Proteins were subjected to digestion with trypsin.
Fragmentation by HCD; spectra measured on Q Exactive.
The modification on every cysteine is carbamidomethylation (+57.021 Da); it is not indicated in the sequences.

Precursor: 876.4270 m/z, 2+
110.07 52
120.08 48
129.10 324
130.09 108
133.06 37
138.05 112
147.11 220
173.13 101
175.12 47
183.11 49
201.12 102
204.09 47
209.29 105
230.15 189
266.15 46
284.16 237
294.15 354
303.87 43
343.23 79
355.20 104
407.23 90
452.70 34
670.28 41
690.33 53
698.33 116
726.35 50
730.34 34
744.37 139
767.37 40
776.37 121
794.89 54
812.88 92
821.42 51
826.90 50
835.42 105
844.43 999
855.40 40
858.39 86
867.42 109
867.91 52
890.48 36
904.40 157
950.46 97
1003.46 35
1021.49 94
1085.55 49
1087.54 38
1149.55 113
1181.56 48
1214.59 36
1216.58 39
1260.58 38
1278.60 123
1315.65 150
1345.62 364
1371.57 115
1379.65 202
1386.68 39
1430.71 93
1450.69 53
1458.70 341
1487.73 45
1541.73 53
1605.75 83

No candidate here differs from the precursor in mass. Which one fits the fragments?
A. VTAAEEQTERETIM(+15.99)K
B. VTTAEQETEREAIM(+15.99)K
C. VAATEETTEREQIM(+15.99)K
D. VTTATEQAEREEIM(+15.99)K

Option D, VTTATEQAEREEIM(+15.99)K. b and y ion matches: 9 for A, 12 for B, 7 for C and 19 for D.

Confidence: very high
Peak assignments:
y1 +K	147.11
y2 +M(+15.99)	294.15
y3 +I	407.23
y6 +REE	821.42
y7 +E	950.46
y8 +A	1021.49
y9 +Q	1149.55
y10 +E	1278.60
y11 +T	1379.65
y11^2	690.33
y12 +A	1450.69
y13^2 +T	776.37
y14^2 +T	826.90
b2 +VT	201.12
b10	1087.54
b11 +E	1216.58
b12 +E	1345.62
b13 +I	1458.70
b14 +M(+15.99)	1605.75
y1-18	129.10
y1-17	130.09
y2-64	230.15
y3-64	343.23
y9-64	1085.55
y10-64	1214.59
y10-18	1260.58
y11-64	1315.65
y12-64	1386.68
y13-64	1487.73
y13-64^2	744.37
y13-18^2	767.37
y14-64^2	794.89
b2-18	183.11
b3-18	284.16
b4-18	355.20
b14-64	1541.73
a2	173.13
a13	1430.71
precursor-64^2	844.43
precursor-18^2	867.42
precursor-17^2	867.91